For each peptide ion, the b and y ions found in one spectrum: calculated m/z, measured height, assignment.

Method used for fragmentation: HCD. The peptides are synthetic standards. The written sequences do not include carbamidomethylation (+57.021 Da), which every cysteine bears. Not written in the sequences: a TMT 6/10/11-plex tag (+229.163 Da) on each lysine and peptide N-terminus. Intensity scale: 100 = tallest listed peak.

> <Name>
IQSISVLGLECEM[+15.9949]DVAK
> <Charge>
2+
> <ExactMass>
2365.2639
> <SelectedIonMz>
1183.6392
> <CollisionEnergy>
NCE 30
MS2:
343.254 59.0 = b1+
376.276 66.0 = y1+
447.313 56.0 = y2+
471.313 53.0 = b2+
546.381 86.0 = y3+
558.345 52.0 = b3+
661.408 18.0 = y4+
671.429 78.0 = b4+
758.461 69.0 = b5+
808.444 10.0 = y5+
857.529 79.0 = b6+
937.486 4.0 = y6+
970.613 100.0 = b7+
1012.516 4.0 = y16++
1027.635 38.0 = b8+
1097.517 18.0 = y7+
1140.719 37.0 = b9+
1226.559 21.0 = y8+
1269.762 32.0 = b10+
1339.644 9.0 = y9+
1396.665 43.0 = y10+
1429.792 6.0 = b11+
1509.749 25.0 = y11+
1558.835 11.0 = b12+
1608.818 7.0 = y12+
1695.849 20.0 = y13+
1808.934 3.0 = y14+
1820.897 11.0 = b14+
1895.966 4.0 = y15+
1919.966 2.0 = b15+
1991.003 3.0 = b16+
//

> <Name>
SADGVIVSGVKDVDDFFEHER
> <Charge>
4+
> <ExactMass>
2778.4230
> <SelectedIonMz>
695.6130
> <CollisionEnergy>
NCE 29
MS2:
175.119 2.0 = y1+
359.169 2.0 = y5++
432.704 7.0 = y6++
441.220 4.0 = y3+
490.217 2.0 = y7++
503.266 3.0 = b3+
547.731 2.0 = y8++
560.288 26.0 = b4+
570.263 7.0 = y4+
607.970 3.0 = y13+++
636.981 10.0 = y14+++
659.356 100.0 = b5+
670.004 13.0 = y15+++
707.699 9.0 = y16+++
717.331 9.0 = y5+
772.440 66.0 = b6+
793.961 5.0 = b12++
833.407 17.0 = y11++
843.496 4.0 = b13++
864.400 6.0 = y6+
871.509 6.0 = b7+
882.941 10.0 = y12++
901.009 2.0 = b14++
911.452 44.0 = y13++
954.968 88.0 = y14++
958.541 11.0 = b8+
979.427 8.0 = y7+
1004.502 59.0 = y15++
1032.057 2.0 = b16++
1061.044 12.0 = y16++
1094.454 12.0 = y8+
1308.549 5.0 = y10+
//

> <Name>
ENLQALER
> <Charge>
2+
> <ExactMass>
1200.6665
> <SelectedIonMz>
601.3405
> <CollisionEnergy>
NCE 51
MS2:
175.119 66.0 = y1+
304.162 5.0 = y2+
359.213 37.0 = b1+
417.246 3.0 = y3+
473.256 100.0 = b2+
488.283 6.0 = y4+
586.340 36.0 = b3+
616.341 2.0 = y5+
714.398 29.0 = b4+
729.425 2.0 = y6+
785.435 5.0 = b5+
843.468 2.0 = y7+
//

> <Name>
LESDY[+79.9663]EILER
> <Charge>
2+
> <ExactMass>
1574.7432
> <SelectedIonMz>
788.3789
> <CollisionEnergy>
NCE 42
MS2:
175.119 100.0 = y1+
304.162 23.0 = y2+
343.254 32.0 = b1+
417.246 17.0 = y3+
472.297 28.0 = b2+
530.330 21.0 = y4+
559.329 7.0 = b3+
659.372 3.0 = y5+
674.356 45.0 = b4+
902.402 14.0 = y6+
917.385 13.0 = b5+
1017.429 2.0 = y7+
1046.428 25.0 = b6+
1104.461 5.0 = y8+
1159.512 6.0 = b7+
1233.504 2.0 = y9+
1401.639 3.0 = b9+
//

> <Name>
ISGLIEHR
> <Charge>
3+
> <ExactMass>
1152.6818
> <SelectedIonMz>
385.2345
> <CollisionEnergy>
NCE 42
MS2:
156.593 7.0 = y2++
175.119 61.0 = y1+
312.178 53.0 = y2+
343.254 43.0 = b1+
430.286 63.0 = b2+
441.220 26.0 = y3+
487.308 100.0 = b3+
554.305 11.0 = y4+
600.392 13.0 = b4+
//

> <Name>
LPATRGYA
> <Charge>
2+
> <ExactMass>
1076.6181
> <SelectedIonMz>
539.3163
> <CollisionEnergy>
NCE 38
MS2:
253.118 6.0 = y2+
343.254 68.0 = b1+
368.193 2.0 = y7++
384.750 17.0 = b5++
413.261 2.0 = b6++
466.241 5.0 = y4+
494.793 3.0 = b7++
511.344 16.0 = b3+
567.289 3.0 = y5+
612.392 9.0 = b4+
638.326 2.0 = y6+
735.378 100.0 = y7+
//

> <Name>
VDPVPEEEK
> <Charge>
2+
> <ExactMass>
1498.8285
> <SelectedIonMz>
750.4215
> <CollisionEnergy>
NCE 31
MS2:
329.239 13.0 = b1+
376.276 8.0 = y1+
430.732 3.0 = y5++
444.266 85.0 = b2+
505.318 6.0 = y2+
541.318 4.0 = b3+
634.361 7.0 = y3+
640.387 22.0 = b4+
763.404 2.0 = y4+
860.456 59.0 = y5+
866.482 4.0 = b6+
959.525 3.0 = y6+
995.525 6.0 = b7+
1056.578 100.0 = y7+
1124.567 4.0 = b8+
1171.604 19.0 = y8+
//

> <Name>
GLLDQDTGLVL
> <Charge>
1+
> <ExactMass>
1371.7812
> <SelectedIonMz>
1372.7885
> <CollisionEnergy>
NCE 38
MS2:
287.192 35.0 = b1+
400.276 54.0 = b2+
513.360 30.0 = b3+
628.387 100.0 = b4+
756.445 13.0 = b5+
871.472 53.0 = b6+
972.520 11.0 = b7+
1029.541 29.0 = b8+
1142.625 12.0 = b9+
1241.694 3.0 = b10+
//

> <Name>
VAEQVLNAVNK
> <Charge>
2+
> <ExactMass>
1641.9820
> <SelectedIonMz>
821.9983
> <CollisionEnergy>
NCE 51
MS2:
329.239 100.0 = b1+
376.276 19.0 = y1+
400.276 65.0 = b2+
490.319 17.0 = y2+
529.318 96.0 = b3+
589.387 4.0 = y3+
657.377 77.0 = b4+
660.424 3.0 = y4+
756.445 20.0 = b5+
774.467 1.0 = y5+
869.529 6.0 = b6+
983.572 4.0 = b7+
//

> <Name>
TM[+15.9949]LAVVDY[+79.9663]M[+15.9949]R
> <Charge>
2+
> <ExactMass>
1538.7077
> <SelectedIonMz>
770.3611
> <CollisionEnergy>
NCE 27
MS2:
175.119 44.0 = y1+
322.154 4.0 = y2+
331.218 40.0 = b1+
478.253 18.0 = b2+
565.184 100.0 = y3+
591.337 19.0 = b3+
662.374 29.0 = b4+
680.211 14.0 = y4+
779.279 20.0 = y5+
860.511 23.0 = b6+
878.348 10.0 = y6+
949.385 14.0 = y7+
975.538 54.0 = b7+
1062.469 6.0 = y8+
1218.568 6.0 = b8+
//

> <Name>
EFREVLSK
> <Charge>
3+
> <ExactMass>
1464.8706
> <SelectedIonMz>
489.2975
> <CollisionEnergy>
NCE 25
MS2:
232.158 4.0 = y2++
288.700 9.0 = y3++
331.695 59.0 = b3++
359.213 59.0 = b1+
376.276 24.0 = y1+
396.216 45.0 = b4++
445.750 19.0 = b5++
463.308 86.0 = y2+
480.806 3.0 = y6++
502.292 17.0 = b6++
506.281 3.0 = b2+
545.808 9.0 = b7++
554.340 100.0 = y7++
576.392 36.0 = y3+
675.460 17.0 = y4+
804.503 14.0 = y5+
//